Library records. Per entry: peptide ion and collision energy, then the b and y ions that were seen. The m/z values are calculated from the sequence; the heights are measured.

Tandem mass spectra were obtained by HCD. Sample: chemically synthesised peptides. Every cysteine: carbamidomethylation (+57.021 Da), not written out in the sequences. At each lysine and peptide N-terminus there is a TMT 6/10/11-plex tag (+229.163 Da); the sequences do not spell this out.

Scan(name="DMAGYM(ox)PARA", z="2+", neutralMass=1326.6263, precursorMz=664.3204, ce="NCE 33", moz=np.array([345.197, 414.246, 476.238, 547.275, 604.296, 767.360, 914.395]), intensity=np.array([100, 33, 33, 17, 50, 67, 33]), assignment=["b1", "y4", "b2", "b3", "b4", "b5", "b6"])

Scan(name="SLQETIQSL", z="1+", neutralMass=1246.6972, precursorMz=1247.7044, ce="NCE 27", moz=np.array([317.202, 347.193, 430.286, 558.345, 687.387, 788.435, 818.425, 901.519, 931.509, 1029.578, 1116.610]), intensity=np.array([7, 2, 16, 29, 50, 70, 3, 100, 2, 85, 42]), assignment=["b1", "y3", "b2", "b3", "b4", "b5", "y7", "b6", "y8", "b7", "b8"])

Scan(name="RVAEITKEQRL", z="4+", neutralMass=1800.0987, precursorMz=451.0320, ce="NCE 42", moz=np.array([132.102, 193.639, 243.174, 278.692, 288.203, 343.213, 386.271, 399.755, 416.262, 419.608, 450.279, 451.785, 462.622, 502.309, 505.308, 545.304, 556.377, 558.851, 623.372, 628.908, 658.890, 685.419, 693.429, 708.425, 757.459, 798.503, 899.551]), intensity=np.array([11, 50, 4, 14, 10, 100, 17, 20, 62, 36, 17, 20, 73, 96, 45, 25, 5, 33, 16, 9, 15, 27, 4, 7, 4, 5, 9]), assignment=["y1", "b1++", "b2++", "b3++", "y2", "b4++", "b1", "b5++", "y3", "b7+++", "b6++", "y5++", "b8+++", "y6++", "b9+++", "y4", "b3", "y7++", "y8++", "b7++", "y9++", "b4", "b8++", "y10++", "b9++", "b5", "b6"])

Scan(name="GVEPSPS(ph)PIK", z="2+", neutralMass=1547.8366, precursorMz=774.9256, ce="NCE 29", moz=np.array([287.192, 376.276, 386.260, 425.735, 489.360, 515.303, 517.778, 586.413, 612.355, 699.387, 796.440, 850.464, 963.439, 1034.548, 1173.575]), intensity=np.array([12, 59, 29, 2, 4, 93, 2, 100, 6, 36, 2, 6, 2, 6, 2]), assignment=["b1", "y1", "b2", "y5++", "y2", "b3", "y7++", "y3", "b4", "b5", "b6", "y5", "b7", "y7", "b9"])

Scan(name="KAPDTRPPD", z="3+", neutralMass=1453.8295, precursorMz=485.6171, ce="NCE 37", moz=np.array([134.045, 231.098, 294.218, 328.150, 329.736, 378.263, 435.776, 564.351, 585.299, 587.428, 700.326, 797.379, 868.416, 870.545]), intensity=np.array([4, 26, 18, 64, 25, 2, 100, 5, 85, 4, 3, 14, 9, 2]), assignment=["y1", "y2", "b1++", "y3", "b2++", "b3++", "b4++", "b6++", "y5", "b1", "y6", "y7", "y8", "b4"])

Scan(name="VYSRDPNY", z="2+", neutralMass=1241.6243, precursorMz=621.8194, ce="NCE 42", moz=np.array([182.081, 296.124, 329.239, 368.221, 393.177, 425.735, 474.261, 492.302, 508.204, 531.282, 579.334, 664.305, 735.435, 751.337, 914.400]), intensity=np.array([7, 10, 47, 28, 24, 100, 3, 35, 4, 9, 22, 3, 3, 12, 17]), assignment=["y1", "y2", "b1", "b4++", "y3", "b5++", "b6++", "b2", "y4", "b7++", "b3", "y5", "b4", "y6", "y7"])

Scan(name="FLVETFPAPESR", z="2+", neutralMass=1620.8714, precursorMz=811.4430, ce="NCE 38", moz=np.array([175.119, 262.151, 377.239, 391.194, 488.246, 490.323, 559.283, 589.391, 656.336, 718.434, 803.405, 819.481, 904.452, 966.550, 1033.495, 1063.603, 1132.563, 1134.640, 1245.647, 1360.735]), intensity=np.array([31, 88, 100, 2, 22, 75, 4, 41, 38, 47, 17, 37, 27, 19, 24, 3, 21, 8, 17, 1]), assignment=["y1", "y2", "b1", "y3", "y4", "b2", "y5", "b3", "y6", "b4", "y7", "b5", "y8", "b6", "y9", "b7", "y10", "b8", "y11", "b10"])

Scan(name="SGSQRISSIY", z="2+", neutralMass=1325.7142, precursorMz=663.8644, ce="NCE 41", moz=np.array([182.081, 295.165, 317.202, 373.211, 374.224, 461.256, 473.269, 516.785, 573.327, 589.314, 738.414, 745.415, 866.473, 953.505, 1010.527, 1032.564]), intensity=np.array([32, 17, 26, 53, 38, 100, 17, 45, 21, 74, 13, 9, 9, 13, 38, 6]), assignment=["y1", "y2", "b1", "b5++", "b2", "b3", "b7++", "b8++", "b9++", "b4", "y6", "b5", "y7", "y8", "y9", "b8"])

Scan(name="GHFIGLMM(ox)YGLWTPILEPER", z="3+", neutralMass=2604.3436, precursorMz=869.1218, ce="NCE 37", moz=np.array([175.119, 286.163, 287.192, 342.705, 371.216, 401.214, 424.251, 427.243, 427.758, 493.278, 530.257, 566.796, 571.319, 643.341, 648.328, 676.838, 684.403, 741.424, 756.425, 853.478, 854.509, 954.525, 985.549, 1140.605, 1253.689, 1310.710, 1352.669, 1473.774]), intensity=np.array([22, 5, 4, 5, 100, 57, 28, 12, 76, 34, 11, 55, 35, 18, 10, 26, 23, 30, 7, 92, 67, 31, 20, 27, 4, 10, 4, 4]), assignment=["y1", "b3++", "b1", "b4++", "b5++", "y3", "b2", "y7++", "b6++", "b7++", "y4", "b8++", "b3", "y5", "b9++", "b10++", "b4", "b5", "y6", "y7", "b6", "y8", "b7", "y9", "y10", "y11", "b10", "y12"])

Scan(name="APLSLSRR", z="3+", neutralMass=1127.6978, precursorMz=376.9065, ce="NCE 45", moz=np.array([175.119, 301.207, 309.688, 366.230, 398.260, 414.756, 418.252, 511.344, 598.376, 618.368, 731.452]), intensity=np.array([48, 100, 1, 1, 8, 2, 1, 5, 2, 2, 1]), assignment=["y1", "b1", "y5++", "y6++", "b2", "y7++", "y3", "b3", "b4", "y5", "y6"])

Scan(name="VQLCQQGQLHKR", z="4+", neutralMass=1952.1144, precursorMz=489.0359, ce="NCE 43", moz=np.array([175.119, 266.692, 329.239, 335.222, 391.764, 455.793, 457.297, 484.304, 532.377, 548.333, 570.381, 612.362, 669.436, 692.378, 730.412, 967.600]), intensity=np.array([19, 3, 45, 6, 4, 4, 100, 32, 3, 21, 29, 11, 2, 3, 5, 1]), assignment=["y1", "y2++", "b1", "y3++", "y4++", "y5++", "b2", "y6++", "y2", "y7++", "b3", "y8++", "y3", "y9++", "b4", "y6"])

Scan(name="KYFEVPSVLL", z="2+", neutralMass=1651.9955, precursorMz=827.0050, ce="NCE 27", moz=np.array([245.186, 344.254, 528.339, 563.339, 587.428, 611.865, 627.408, 655.381, 704.916, 761.458, 897.560, 1026.602, 1125.671, 1309.756, 1408.824]), intensity=np.array([7, 1, 25, 35, 2, 7, 2, 26, 97, 100, 1, 4, 22, 2, 3]), assignment=["y2", "y3", "y5", "b5++", "b1", "b6++", "y6", "b7++", "b8++", "b9++", "b3", "b4", "b5", "b7", "b8"])

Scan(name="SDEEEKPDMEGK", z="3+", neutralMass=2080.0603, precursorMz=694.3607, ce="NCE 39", moz=np.array([317.202, 376.276, 432.229, 433.297, 453.234, 561.272, 562.340, 588.811, 631.863, 637.337, 690.314, 693.380, 694.851, 696.384, 760.371, 760.905, 808.407, 819.357, 824.892, 825.426, 853.403, 882.940, 905.460, 1176.615, 1388.695]), intensity=np.array([17, 16, 59, 57, 2, 19, 17, 44, 21, 3, 22, 81, 100, 11, 6, 9, 9, 27, 11, 19, 3, 5, 55, 4, 2]), assignment=["b1", "y1", "b2", "y2", "y6++", "b3", "y3", "b6++", "y7++", "b7++", "b4", "y4", "b8++", "y8++", "b9++", "y9++", "y5", "b5", "b10++", "y10++", "b11++", "y11++", "y6", "b6", "b8"])